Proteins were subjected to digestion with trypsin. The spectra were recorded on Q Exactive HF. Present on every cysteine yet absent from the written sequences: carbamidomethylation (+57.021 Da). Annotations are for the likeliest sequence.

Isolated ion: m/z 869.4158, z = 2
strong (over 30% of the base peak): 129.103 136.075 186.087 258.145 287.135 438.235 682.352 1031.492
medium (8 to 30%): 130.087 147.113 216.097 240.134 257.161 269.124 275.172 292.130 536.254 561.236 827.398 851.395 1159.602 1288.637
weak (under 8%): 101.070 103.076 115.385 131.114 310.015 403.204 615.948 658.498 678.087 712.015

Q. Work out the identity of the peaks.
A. 147.113 (y1), 275.172 (y2), 438.235 (y3), 682.352 (y5), 1031.492 (y7), 1159.602 (y8), 1288.637 (y9), 186.087 (b2), 287.135 (b3), 129.103 (y1-H2O), 130.087 (y1-NH3), 257.161 (y2-H2O), 258.145 (y2-NH3), 269.124 (b3-H2O), 561.236 (b5-H2O), 216.097 (int. NT), 292.130 (int. YQ), 536.254 (int. PFYQ), 101.070 (immonium Q), 136.075 (immonium Y)

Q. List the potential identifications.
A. ANTYEKYWPFYQK
Confidence: almost certain, 99%

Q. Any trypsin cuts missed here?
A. The missed-cleavage count is 1, with no cut after K6.

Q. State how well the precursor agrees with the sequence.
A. Using the theoretical m/z of 869.4172, one obtains an error of -1.6 ppm.

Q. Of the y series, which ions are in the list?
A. y1, y2, y3, y5, y7, y8 and y9.